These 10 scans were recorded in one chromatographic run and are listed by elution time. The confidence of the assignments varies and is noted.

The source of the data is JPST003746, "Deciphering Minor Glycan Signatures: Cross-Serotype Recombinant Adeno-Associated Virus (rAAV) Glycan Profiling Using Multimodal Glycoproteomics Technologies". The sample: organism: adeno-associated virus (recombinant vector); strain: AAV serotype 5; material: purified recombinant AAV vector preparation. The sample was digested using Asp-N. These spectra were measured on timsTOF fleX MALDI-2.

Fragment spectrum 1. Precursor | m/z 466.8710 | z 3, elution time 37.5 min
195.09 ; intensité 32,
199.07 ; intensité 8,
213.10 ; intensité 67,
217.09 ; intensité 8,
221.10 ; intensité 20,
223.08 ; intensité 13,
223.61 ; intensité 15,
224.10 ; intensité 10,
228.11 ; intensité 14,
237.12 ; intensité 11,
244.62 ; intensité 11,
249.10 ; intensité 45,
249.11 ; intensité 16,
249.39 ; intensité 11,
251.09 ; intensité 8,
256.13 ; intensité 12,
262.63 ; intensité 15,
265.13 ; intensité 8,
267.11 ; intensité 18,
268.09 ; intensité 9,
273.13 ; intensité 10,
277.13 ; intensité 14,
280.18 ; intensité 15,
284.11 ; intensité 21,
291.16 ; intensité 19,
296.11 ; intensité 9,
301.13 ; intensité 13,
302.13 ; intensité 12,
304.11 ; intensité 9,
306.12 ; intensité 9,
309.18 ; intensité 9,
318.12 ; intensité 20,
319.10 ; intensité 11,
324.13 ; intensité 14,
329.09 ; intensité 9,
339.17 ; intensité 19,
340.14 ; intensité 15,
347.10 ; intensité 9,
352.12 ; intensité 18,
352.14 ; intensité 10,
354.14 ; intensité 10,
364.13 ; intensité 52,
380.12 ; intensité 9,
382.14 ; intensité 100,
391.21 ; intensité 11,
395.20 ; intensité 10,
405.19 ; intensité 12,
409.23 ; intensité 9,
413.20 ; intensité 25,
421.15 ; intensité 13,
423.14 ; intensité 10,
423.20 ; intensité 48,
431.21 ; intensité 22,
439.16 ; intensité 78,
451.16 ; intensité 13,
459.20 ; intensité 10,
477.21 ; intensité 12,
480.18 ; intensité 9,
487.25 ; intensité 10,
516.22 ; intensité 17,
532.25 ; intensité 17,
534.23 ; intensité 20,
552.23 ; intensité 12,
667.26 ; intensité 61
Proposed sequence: DEHGIDPTGTYHG
Confidence in the match: almost certain, 99%
Fragment ions: 382.14 is b3 | 439.16 is b4 | 213.10 is y2 | 667.26 is b6 | 364.13 is b3-H2O | 423.20 is int HGID | 195.09 is y2-H2O | 534.23 is y5 | 516.22 is y5-H2O | 324.13 is int EHG | 421.15 is b4-H2O | 256.13 is int PTG | 477.21 is y4 | 552.23 is b5 | 354.14 is a3 | 459.20 is y4-H2O | 306.12 is int EHG-H2O | 217.09 is a2

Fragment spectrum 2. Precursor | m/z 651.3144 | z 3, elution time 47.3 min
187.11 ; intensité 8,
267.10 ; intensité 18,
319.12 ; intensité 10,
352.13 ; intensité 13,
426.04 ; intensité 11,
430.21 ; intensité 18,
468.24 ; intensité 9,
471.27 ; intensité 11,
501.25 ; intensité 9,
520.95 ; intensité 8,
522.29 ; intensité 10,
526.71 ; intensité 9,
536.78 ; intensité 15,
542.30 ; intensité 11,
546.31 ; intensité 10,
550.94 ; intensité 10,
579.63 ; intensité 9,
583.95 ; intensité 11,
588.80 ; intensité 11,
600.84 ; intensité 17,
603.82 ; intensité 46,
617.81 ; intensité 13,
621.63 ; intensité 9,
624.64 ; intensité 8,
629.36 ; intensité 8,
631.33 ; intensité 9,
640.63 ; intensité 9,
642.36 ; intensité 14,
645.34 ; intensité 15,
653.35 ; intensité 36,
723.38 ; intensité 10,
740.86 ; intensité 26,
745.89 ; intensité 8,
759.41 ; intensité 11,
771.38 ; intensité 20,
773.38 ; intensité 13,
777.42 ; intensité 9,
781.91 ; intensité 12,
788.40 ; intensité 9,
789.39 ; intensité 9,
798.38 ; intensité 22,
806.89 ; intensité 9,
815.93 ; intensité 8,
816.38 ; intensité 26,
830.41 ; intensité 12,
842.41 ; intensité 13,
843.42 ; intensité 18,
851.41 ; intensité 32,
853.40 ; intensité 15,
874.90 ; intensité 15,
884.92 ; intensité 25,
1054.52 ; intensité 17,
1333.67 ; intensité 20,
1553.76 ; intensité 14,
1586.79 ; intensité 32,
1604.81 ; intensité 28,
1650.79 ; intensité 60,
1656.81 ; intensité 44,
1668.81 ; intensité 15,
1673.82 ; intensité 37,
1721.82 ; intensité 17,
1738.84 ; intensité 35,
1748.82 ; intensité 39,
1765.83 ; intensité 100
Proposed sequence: DTGRPSTTVRYVM(ox)GNNPA
Confidence in the match: highly likely, 90%
Fragment ions: 1765.83 is b16 | 1748.82 is b16-NH3 | 816.38 is b8 | 740.86 is b13^2+ | 798.38 is b8-H2O | 1333.67 is b12 | 430.21 is b4 | 1054.52 is b10-NH3 | 874.90 is b16-NH3^2+ | 642.36 is int PSTTVR | 617.81 is b11^2+ | 187.11 is y2

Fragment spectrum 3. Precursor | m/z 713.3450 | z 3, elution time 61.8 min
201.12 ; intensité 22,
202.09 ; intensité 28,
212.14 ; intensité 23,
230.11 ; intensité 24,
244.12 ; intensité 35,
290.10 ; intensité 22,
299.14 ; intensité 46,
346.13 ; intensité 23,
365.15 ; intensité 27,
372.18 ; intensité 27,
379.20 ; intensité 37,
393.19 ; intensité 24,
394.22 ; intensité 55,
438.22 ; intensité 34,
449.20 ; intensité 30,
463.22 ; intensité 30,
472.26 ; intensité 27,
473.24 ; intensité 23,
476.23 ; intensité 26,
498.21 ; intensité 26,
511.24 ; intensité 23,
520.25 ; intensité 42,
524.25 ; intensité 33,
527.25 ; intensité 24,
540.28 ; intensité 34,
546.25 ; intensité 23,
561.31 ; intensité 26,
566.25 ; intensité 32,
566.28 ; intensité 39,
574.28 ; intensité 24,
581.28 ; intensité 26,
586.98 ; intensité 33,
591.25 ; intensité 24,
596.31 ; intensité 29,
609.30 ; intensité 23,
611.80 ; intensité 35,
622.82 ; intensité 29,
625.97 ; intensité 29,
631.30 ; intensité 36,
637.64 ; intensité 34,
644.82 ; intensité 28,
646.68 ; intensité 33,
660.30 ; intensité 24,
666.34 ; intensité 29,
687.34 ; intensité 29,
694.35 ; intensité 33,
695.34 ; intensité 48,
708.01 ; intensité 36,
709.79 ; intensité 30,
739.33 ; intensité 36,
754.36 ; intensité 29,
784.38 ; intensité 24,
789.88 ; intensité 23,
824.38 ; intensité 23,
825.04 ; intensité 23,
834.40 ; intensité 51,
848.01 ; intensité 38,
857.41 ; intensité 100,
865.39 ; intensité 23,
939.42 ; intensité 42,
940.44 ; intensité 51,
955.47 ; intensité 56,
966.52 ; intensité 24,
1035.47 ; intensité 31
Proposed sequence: DLSSKYYQTIGNHASYYK
Confidence in the match: highly likely, 90%
Fragment ions: 857.41 is b7 | 955.47 is y16^2+ | 939.42 is y8 | 379.20 is int SKY | 631.30 is y5 | 694.35 is b6 | 1035.47 is y9-NH3 | 666.34 is a6 | 754.36 is b13^2+ | 473.24 is y3 | 789.88 is b14^2+ | 824.38 is b15-H2O^2+ | 865.39 is y7-NH3 | 201.12 is a2

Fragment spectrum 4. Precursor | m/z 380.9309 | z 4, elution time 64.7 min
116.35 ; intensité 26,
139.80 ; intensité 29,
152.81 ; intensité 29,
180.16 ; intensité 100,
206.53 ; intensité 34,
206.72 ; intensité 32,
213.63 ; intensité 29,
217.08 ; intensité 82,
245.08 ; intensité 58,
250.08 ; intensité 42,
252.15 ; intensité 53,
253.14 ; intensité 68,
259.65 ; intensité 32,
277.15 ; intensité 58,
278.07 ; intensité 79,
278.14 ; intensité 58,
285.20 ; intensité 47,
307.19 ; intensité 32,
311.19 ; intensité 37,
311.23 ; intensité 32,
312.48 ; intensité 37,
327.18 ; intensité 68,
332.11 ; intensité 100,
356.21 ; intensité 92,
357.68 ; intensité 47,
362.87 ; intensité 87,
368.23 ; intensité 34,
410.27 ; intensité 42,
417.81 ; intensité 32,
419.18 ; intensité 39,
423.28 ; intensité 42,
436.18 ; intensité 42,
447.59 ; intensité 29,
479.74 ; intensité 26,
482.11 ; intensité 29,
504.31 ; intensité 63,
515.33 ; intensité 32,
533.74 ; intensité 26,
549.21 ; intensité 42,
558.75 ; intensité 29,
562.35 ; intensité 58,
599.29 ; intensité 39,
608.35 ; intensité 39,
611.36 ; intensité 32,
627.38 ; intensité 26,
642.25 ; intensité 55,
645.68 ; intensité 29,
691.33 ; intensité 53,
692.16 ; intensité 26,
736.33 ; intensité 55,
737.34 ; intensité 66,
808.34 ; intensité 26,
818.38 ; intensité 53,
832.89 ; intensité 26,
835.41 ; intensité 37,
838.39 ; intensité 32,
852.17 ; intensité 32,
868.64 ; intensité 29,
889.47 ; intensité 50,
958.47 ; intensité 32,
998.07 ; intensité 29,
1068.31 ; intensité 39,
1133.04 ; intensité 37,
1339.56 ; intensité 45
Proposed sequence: DESGPSIVHRKC[+45.9877]F
Confidence in the match: highly likely, 90%
Fragment ions: 332.11 is b3 | 217.08 is a2 | 245.08 is b2 | 736.33 is y5 | 818.38 is y6-NH3 | 599.29 is y4 | 835.41 is y6

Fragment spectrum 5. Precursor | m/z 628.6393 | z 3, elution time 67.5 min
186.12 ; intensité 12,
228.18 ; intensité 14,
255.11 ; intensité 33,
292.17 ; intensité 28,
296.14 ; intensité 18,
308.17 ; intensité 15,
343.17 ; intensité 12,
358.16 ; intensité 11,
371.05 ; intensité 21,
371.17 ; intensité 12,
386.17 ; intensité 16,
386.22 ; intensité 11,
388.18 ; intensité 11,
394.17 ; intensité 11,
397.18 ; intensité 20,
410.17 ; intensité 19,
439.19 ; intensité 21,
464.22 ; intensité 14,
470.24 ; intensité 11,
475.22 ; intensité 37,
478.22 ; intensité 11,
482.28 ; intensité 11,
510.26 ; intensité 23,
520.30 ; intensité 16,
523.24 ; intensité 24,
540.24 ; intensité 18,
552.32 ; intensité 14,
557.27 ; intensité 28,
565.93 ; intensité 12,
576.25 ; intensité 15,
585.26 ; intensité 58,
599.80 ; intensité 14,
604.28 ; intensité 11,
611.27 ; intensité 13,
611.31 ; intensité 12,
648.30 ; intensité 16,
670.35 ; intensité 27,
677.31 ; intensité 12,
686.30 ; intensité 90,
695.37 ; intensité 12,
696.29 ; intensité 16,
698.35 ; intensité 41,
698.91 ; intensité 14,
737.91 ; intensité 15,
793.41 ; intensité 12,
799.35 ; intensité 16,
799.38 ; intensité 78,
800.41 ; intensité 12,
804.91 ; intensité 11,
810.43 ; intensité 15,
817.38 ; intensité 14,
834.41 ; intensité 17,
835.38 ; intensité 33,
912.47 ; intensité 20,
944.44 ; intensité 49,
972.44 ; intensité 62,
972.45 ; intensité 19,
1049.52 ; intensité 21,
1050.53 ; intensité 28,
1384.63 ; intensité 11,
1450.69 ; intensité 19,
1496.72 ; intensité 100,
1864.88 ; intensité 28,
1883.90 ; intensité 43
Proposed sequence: DSGKSTTTGHLIYKC[+45.9877]GGI
Confidence in the match: highly likely, 90%
Fragment ions: 1496.72 is y14 | 686.30 is y6 | 799.38 is y7 | 972.44 is b10 | 944.44 is a10 | 1883.90 is parent | 475.22 is b5 | 835.38 is b9 | 523.24 is y5 | 1049.52 is y9 | 397.18 is int TTGH | 912.47 is y8 | 817.38 is b9-H2O | 599.80 is b12^2+ | 677.31 is b7 | 388.18 is b4

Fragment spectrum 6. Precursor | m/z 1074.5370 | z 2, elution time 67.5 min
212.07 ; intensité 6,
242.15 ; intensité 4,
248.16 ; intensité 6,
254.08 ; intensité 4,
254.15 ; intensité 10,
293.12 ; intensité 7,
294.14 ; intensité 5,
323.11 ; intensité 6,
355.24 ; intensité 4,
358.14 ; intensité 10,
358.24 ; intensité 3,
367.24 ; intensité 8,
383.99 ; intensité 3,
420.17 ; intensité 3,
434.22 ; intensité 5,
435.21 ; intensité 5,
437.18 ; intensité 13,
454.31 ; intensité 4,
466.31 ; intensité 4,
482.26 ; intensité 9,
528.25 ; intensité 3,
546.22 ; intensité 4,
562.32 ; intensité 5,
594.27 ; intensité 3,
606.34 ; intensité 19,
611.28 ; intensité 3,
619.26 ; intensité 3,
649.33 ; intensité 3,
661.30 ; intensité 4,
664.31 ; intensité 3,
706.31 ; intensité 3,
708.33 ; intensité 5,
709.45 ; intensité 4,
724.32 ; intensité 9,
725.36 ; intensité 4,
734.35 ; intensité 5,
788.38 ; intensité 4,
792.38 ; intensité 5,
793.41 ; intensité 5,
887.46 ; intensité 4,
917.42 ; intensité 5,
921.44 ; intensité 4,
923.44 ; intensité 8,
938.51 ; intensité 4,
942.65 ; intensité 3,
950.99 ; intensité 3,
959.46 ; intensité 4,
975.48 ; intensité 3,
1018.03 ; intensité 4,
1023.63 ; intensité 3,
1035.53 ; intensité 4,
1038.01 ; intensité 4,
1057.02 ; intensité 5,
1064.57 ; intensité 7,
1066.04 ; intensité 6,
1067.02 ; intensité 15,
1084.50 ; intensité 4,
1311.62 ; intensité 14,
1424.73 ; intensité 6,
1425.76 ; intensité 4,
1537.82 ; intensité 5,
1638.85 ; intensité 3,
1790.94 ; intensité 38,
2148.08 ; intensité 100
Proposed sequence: DNQPGVLIQVYEGERAMTK
Confidence in the match: highly likely, 90%
Fragment ions: 2148.08 is parent | 1790.94 is y16 | 606.34 is y5 | 1311.62 is y11 | 437.18 is b4-H2O | 254.15 is int PGV | 358.14 is b3 | 1064.57 is b10 | 248.16 is y2 | 212.07 is b2-H2O | 1424.73 is y12 | 1066.04 is parent-NH3^2+ | 1537.82 is y13 | 921.44 is y8 | 1084.50 is y9 | 887.46 is y16-NH3^2+ | 611.28 is b6 | 950.99 is y17-H2O^2+

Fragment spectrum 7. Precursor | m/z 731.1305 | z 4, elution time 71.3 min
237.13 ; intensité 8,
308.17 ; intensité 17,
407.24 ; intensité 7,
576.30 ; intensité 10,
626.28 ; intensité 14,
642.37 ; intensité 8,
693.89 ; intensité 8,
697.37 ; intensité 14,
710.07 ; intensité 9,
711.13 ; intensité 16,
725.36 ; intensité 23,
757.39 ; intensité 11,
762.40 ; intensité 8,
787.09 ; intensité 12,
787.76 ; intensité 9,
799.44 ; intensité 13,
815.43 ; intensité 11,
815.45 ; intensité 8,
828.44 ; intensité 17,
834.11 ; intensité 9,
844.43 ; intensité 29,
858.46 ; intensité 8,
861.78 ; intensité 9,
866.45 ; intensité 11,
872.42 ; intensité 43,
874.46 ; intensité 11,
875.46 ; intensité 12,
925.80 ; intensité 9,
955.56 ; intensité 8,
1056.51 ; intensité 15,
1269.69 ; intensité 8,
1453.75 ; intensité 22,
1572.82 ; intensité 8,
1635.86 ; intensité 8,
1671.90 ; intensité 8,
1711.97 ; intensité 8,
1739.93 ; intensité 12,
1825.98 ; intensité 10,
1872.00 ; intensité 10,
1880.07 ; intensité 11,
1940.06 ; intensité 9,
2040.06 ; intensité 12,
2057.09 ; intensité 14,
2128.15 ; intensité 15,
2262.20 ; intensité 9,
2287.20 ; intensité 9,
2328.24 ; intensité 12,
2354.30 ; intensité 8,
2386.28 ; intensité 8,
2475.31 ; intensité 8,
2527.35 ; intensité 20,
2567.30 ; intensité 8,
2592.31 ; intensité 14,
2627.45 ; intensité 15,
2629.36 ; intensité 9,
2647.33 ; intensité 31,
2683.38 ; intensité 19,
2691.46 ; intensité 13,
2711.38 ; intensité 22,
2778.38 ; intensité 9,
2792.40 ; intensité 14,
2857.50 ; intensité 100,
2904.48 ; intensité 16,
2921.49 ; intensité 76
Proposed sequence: DDAPRAVFPSIVGRPRHQGVM(ox)VGMGQK
Confidence in the match: about even, 50%
Alternatives: DDAPRAVFPSIVGRPRHQGVMVGM(ox)GQK (about even, 40%)
The site of the modification is ambiguous.
Fragment ions, assuming the first: 2921.49 is parent | 872.42 is b8 | 2647.33 is b25 | 844.43 is a8 | 725.36 is b7 | 2711.38 is b26-CH4SO | 1056.51 is b10 | 2627.45 is y25-CH4SO | 626.28 is b6 | 2057.09 is b19 | 2691.46 is y25 | 2040.06 is b19-NH3 | 1872.00 is b17 | 576.30 is b11-H2O^2+ | 2629.36 is b25-H2O | 925.80 is b26^3+

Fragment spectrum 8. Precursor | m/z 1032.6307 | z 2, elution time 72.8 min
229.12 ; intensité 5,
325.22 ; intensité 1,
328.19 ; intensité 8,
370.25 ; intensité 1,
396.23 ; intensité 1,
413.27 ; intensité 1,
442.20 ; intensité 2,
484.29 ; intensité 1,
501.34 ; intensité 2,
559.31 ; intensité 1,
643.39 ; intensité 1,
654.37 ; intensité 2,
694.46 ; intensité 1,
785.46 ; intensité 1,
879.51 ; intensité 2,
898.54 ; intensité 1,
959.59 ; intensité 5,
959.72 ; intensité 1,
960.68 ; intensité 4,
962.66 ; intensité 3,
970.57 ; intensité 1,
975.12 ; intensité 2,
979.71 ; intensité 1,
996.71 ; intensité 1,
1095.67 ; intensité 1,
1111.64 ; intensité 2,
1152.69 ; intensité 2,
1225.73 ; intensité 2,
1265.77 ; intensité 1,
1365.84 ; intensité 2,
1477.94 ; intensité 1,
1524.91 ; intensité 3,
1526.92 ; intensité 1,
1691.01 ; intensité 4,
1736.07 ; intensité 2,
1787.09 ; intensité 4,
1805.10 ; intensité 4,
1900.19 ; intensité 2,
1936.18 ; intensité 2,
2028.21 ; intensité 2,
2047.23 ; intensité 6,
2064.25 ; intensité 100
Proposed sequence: DLVLVGGSTRIPKVQKLLQ
Confidence in the match: highly likely, 90%
Alternatives: DIVLVGGSTRIPKVQKLLQ (less likely, 5%)
These differ only by I and L, which have the same mass.
Fragment ions, assuming the first: 2064.25 is parent | 328.19 is b3 | 229.12 is b2 | 959.59 is b18^2+ | 1787.09 is b17-H2O | 1805.10 is b17 | 1524.91 is y14 | 1111.64 is b11 | 501.34 is y4 | 1900.19 is b18-H2O | 975.12 is y18^2+

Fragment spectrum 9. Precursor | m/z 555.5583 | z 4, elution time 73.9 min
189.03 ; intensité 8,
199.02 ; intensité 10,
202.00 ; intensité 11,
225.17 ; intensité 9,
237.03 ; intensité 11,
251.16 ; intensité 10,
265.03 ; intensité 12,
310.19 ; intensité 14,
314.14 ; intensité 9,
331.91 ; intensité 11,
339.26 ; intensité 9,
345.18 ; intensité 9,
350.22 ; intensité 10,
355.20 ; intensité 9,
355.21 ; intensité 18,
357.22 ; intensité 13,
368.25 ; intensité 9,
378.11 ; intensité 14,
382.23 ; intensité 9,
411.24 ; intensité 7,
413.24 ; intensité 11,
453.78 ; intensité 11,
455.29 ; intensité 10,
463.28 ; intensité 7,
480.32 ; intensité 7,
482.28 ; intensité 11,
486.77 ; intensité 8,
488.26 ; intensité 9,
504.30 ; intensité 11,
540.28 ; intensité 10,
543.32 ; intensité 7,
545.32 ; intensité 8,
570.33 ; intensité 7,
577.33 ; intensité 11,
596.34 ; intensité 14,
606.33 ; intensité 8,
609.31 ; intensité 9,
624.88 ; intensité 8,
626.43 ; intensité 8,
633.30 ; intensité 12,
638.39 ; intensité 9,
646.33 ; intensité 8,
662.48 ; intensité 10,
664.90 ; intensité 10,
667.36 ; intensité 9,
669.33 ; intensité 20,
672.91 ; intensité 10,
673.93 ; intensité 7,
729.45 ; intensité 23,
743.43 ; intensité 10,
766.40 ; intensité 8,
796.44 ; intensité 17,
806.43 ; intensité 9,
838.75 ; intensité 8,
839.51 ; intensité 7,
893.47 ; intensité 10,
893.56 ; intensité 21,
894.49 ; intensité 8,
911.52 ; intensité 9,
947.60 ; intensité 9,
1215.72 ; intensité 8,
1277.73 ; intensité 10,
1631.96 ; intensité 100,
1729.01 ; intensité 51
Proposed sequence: DC[+45.9877]ILPPTRPTDKPLRLPLQ
Confidence in the match: highly likely, 90%
Fragment ions: 1631.96 is y14 | 1729.01 is y15 | 355.21 is int PTR | 378.11 is b3 | 265.03 is b2 | 237.03 is a2 | 1277.73 is y11 | 314.14 is int PTD | 345.18 is int TDK | 947.60 is y8-NH3

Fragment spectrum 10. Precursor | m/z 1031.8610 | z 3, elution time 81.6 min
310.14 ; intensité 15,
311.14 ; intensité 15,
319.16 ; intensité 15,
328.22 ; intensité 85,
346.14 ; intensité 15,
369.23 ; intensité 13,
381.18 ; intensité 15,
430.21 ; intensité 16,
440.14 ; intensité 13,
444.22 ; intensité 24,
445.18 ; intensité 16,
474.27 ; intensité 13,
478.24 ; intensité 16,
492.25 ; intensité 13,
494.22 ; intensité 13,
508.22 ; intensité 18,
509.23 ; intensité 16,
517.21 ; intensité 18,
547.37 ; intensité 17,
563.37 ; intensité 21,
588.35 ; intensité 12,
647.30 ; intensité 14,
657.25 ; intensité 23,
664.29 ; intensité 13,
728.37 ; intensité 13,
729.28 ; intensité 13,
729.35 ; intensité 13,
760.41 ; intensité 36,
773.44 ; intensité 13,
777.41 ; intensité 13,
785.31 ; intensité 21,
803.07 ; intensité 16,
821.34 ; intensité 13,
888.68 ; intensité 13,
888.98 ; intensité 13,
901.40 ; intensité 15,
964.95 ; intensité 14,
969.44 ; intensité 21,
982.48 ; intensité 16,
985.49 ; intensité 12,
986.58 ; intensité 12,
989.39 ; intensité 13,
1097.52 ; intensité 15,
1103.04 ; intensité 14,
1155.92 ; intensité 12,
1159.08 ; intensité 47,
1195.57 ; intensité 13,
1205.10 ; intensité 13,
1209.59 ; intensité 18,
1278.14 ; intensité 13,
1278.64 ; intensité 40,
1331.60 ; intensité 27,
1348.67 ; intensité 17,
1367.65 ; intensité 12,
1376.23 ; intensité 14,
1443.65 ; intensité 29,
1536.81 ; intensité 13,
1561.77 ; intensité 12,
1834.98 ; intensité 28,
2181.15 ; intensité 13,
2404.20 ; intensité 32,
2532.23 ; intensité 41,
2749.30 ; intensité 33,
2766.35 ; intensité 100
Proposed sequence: DPPM(ox)EAAGFTAQVIILNHPGQISAGYAPVL
Confidence in the match: highly likely, 90%
Fragment ions: 2766.35 is b27 | 328.22 is y3 | 1159.08 is b22^2+ | 2532.23 is b25 | 2749.30 is b27-NH3 | 2404.20 is b23 | 1331.60 is b13 | 657.25 is b6 | 785.31 is b8 | 969.44 is b10-CH4SO | 310.14 is b3 | 1536.81 is y15 | 664.29 is b7-CH4SO | 777.41 is y8